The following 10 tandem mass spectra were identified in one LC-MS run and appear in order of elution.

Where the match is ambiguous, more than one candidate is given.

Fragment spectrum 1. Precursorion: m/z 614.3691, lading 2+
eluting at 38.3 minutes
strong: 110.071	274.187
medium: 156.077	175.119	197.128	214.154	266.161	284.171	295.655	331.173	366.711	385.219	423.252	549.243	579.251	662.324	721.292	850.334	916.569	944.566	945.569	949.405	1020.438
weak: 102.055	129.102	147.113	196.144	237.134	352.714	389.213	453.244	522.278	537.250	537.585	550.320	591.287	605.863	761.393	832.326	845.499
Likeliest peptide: RLDHPLLVHK, 99%
Formula: C56H94N18O13 | Theoretical neutral mass: 1226.7248 Da | Protein's organism: Equus caballus
Annotated peaks: imm(H) at 110.071 | y1-H2O at 129.102 | y1 at 147.113 | y2-H2O at 266.161 | y2 at 284.171 | b6++ at 366.711 | b3 at 385.219 | b7++ at 423.252 | b4 at 522.278 | b7 at 845.499 | a8 at 916.569 | b8 at 944.566 | b8 isotope at 945.569

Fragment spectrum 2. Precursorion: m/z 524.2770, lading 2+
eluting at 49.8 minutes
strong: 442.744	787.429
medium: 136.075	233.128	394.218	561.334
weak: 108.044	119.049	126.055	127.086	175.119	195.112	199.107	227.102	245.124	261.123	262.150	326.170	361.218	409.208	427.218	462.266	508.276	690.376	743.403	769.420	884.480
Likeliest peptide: YPPEVTVSR, 99%
Formula: C47H74N12O15 | Theoretical neutral mass: 1046.5397 Da | Protein's organism: Equus caballus
Annotated peaks: imm(Y) at 136.075 | y1 at 175.119 | internal PP at 195.112 | internal PE-CO at 199.107 | internal PE at 227.102 | a2 at 233.128 | y2-NH3 at 245.124 | b2 at 261.123 | y2 at 262.150 | internal PEV at 326.170 | y3 at 361.218 | y7++ at 394.218 | internal PEVT at 427.218 | y8++ at 442.744 | y4 at 462.266 | y5 at 561.334 | y6 at 690.376 | y7-H2O at 769.420 | y7 at 787.429 | y8 at 884.480

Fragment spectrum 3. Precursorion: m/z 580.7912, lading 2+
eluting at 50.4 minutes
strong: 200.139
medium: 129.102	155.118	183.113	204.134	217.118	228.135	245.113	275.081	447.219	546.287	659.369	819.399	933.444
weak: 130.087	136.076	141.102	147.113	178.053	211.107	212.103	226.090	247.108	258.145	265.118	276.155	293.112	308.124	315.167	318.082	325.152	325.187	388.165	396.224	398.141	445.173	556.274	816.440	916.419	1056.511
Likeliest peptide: NLNC(cam)IVNEGK, 99%
Formula: C47H81N15O17S | Theoretical neutral mass: 1159.5656 Da
Annotated peaks: y1-H2O at 129.102 | y1-NH3 at 130.087 | y1 at 147.113 | a2 at 200.139 | y2 at 204.134 | b2-NH3 at 211.107 | b2 at 228.135 | internal NC(cam) at 275.081 | y3-H2O at 315.167 | b3-NH3 at 325.152 | internal LNC(cam) at 388.165 | y4 at 447.219 | y5 at 546.287 | y6 at 659.369 | y7 at 819.399 | y8-NH3 at 916.419 | y8 at 933.444

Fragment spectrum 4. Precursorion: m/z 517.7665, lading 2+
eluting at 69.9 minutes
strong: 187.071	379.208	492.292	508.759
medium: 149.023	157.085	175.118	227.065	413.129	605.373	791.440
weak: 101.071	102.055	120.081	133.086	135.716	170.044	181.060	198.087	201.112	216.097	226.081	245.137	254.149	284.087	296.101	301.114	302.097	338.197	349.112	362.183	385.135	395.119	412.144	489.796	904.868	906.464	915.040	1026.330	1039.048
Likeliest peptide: QDGELLGFR, 99%
Formula: C45H71N13O15 | Theoretical neutral mass: 1033.5193 Da | Protein's organism: Equus caballus
Annotated peaks: a1 at 101.071 | imm(E) at 102.055 | imm(F) at 120.081 | y1 at 175.118 | internal GE at 187.071 | a2 at 216.097 | b2-H2O at 226.081 | b2-NH3 at 227.065 | b3-NH3 at 284.087 | b3 at 301.114 | internal DGE at 302.097 | y3-NH3 at 362.183 | y3 at 379.208 | b4-H2O at 412.144 | b4-NH3 at 413.129 | y4 at 492.292 | parent-H2O++ at 508.759 | y5 at 605.373 | y7 at 791.440 | y8 at 906.464

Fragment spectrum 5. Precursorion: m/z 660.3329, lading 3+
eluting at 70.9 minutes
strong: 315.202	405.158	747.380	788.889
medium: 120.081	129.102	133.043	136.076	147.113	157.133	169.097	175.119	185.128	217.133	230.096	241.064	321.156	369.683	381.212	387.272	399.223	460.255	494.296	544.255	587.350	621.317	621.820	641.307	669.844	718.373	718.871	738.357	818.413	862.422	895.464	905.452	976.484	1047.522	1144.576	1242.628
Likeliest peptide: ALAQC(cam)PPPPAASAC(cam)AELVR, 99%
Formula: C84H139N25O26S2 | Theoretical neutral mass: 1977.9765 Da | Protein's organism: Equus caballus
Annotated peaks: imm(C(cam)) at 133.043 | a2 at 157.133 | internal PA at 169.097 | y1 at 175.119 | b2 at 185.128 | y3 at 387.272 | internal PPPPA at 460.255 | b5 at 544.255 | y5 at 587.350 | y12++ at 621.317 | y12++ isotope at 621.820 | b6 at 641.307 | y13++ at 669.844 | y14++ at 718.373 | y14++ isotope at 718.871 | b7 at 738.357 | y6 at 747.380 | y7 at 818.413 | y16++ at 862.422 | y8 at 905.452 | y9 at 976.484 | y10 at 1047.522 | y11 at 1144.576

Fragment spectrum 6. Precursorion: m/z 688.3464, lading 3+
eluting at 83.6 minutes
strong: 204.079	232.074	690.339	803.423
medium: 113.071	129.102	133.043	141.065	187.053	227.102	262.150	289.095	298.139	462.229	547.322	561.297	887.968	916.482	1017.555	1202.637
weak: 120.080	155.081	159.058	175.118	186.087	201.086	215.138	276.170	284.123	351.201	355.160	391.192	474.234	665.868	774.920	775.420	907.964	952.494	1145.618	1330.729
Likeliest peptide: C(cam)AGPEAFKGQTLLEVAESR, 99%
Formula: C88H143N25O30S | Theoretical neutral mass: 2062.0153 Da | Protein's organism: Equus caballus
Annotated peaks: imm(F) at 120.080 | a1 at 133.043 | internal GP at 155.081 | y1 at 175.118 | internal GQ at 186.087 | internal EA at 201.086 | a2 at 204.079 | internal TL at 215.138 | internal PE at 227.102 | b2 at 232.074 | y2 at 262.150 | internal FK at 276.170 | internal GPE at 284.123 | b3 at 289.095 | internal PEA at 298.139 | internal AGPE at 355.160 | y3 at 391.192 | y4 at 462.229 | y5 at 561.297 | y12++ at 665.868 | y6 at 690.339 | y14++ at 774.920 | y14++ isotope at 775.420 | y7 at 803.423 | y16++ at 887.968 | y17-NH3++ at 907.964 | y17++ at 916.482 | y9 at 1017.555 | y10 at 1145.618 | y11 at 1202.637 | y12 at 1330.729

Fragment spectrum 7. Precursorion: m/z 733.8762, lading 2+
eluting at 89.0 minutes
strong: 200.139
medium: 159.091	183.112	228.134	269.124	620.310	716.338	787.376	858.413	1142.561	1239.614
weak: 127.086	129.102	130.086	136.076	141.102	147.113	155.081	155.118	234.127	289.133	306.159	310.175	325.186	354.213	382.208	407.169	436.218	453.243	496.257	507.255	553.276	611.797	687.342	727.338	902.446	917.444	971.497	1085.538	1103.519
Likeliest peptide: NLPGNLAAYGWYK, 99%
Formula: C70H99N17O18 | Theoretical neutral mass: 1465.7354 Da
Annotated peaks: internal PG-CO at 127.086 | y1-H2O at 129.102 | y1-NH3 at 130.086 | imm(Y) at 136.076 | y1 at 147.113 | internal PG at 155.081 | imm(W) at 159.091 | a2 at 200.139 | b2 at 228.134 | internal PGN at 269.124 | y2 at 310.175 | b3 at 325.186 | a4 at 354.213 | b4 at 382.208 | internal YGW at 407.169 | internal PGNLA at 453.243 | y4 at 553.276 | y11-NH3++ at 611.797 | y11++ at 620.310 | y5 at 716.338 | y6 at 787.376 | y7 at 858.413 | b10 at 971.497 | y9 at 1085.538 | y10 at 1142.561 | y11 at 1239.614

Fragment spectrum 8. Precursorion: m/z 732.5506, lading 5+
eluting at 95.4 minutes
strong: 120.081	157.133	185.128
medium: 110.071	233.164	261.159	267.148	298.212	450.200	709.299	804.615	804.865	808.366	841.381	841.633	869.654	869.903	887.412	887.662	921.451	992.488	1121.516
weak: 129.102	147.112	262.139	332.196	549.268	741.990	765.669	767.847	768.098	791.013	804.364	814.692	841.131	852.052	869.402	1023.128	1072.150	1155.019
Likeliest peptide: IALFFC(cam)ADKANVTEEQMREFHEAIVC(cam)VGMDK, 99%
Formula: C159H248N42O49S4 | Theoretical neutral mass: 3657.7088 Da | Protein's organism: Equus caballus
Annotated peaks: imm(H) at 110.071 | imm(F) at 120.081 | y1-H2O at 129.102 | y1 at 147.112 | a2 at 157.133 | b2 at 185.128 | internal LF-CO at 233.164 | internal LF at 261.159 | y2 at 262.139 | b3 at 298.212 | internal ALF at 332.196 | y4 at 450.200 | y5 at 549.268 | y6 at 709.299 | y13++ at 767.847 | y7 at 808.366 | y21+++ at 841.381 | y8 at 921.451 | y9 at 992.488 | y26+++ at 1023.128 | y27+++ at 1072.150 | y19++ at 1155.019

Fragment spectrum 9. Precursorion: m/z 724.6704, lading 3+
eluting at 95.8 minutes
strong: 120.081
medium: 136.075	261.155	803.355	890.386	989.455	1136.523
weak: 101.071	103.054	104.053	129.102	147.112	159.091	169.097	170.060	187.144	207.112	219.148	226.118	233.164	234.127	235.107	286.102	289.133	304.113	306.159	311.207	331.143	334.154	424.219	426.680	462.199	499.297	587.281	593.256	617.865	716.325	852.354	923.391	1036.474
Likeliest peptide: FSTGEAMQALFVSSEYYNK, 99%
Formula: C98H142N22O32S | Theoretical neutral mass: 2170.9881 Da | Protein's organism: Equus caballus
Annotated peaks: imm(Q) at 101.071 | imm(M) at 104.053 | imm(F) at 120.081 | y1-H2O at 129.102 | imm(Y) at 136.075 | y1 at 147.112 | a2 at 207.112 | b2 at 235.107 | y2 at 261.155 | internal SSE-H2O at 286.102 | internal SSE at 304.113 | internal AMQ at 331.143 | y3 at 424.219 | y4 at 587.281 | b6 at 593.256 | y5 at 716.325 | y6 at 803.355 | b8 at 852.354 | y7 at 890.386 | b9 at 923.391 | y8 at 989.455 | b10 at 1036.474 | y9 at 1136.523

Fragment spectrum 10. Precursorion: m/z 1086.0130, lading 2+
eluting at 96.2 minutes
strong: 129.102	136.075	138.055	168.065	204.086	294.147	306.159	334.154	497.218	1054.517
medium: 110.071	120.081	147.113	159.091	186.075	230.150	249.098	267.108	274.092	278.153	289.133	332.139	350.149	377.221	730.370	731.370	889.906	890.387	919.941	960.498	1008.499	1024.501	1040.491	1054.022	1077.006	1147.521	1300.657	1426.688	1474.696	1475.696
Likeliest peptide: WFYIAGASHNPEYLEVM(ox)K, 85%; else none of these, 15%
Formula: C102H143N23O28S | Theoretical neutral mass: 2170.0194 Da | Protein's organism: Equus caballus
Annotated peaks: imm(H) at 110.071 | imm(F) at 120.081 | y1-H2O at 129.102 | imm(Y) at 136.075 | y1 at 147.113 | imm(W) at 159.091 | y2-CH4SO at 230.150 | y2 at 294.147 | a2 at 306.159 | b2 at 334.154 | b3 at 497.218 | b15++ at 889.906 | y8-CH4SO at 960.498 | y8 at 1024.501 | parent-CH4SO++ at 1054.022 | parent-CH4SO++ isotope at 1054.517 | parent-H2O++ at 1077.006 | b10 at 1147.521 | y13-CH4SO at 1426.688

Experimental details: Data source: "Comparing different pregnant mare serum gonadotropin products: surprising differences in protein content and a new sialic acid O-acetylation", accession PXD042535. Biological source: Equus caballus. The study compares the protein composition and the site-specific N-glycosylation of four commercial pregnant mare serum gonadotropin (equine chorionic gonadotropin) products by proteomics. Each product is one run, analysed for protein identification and glycopeptides. 50 µg of each product digested by modified FASP (3K MWCO filter, DTT reduction, iodoacetamide alkylation) with trypsin or GluC for 16 h, C18 ZipTip desalting; LC-MS/MS on Q Exactive. Experimental condition: material: pregnant mare serum gonadotropin product; product: company D. Peptides were produced with trypsin as the protease. The mass spectrometer was Q Exactive.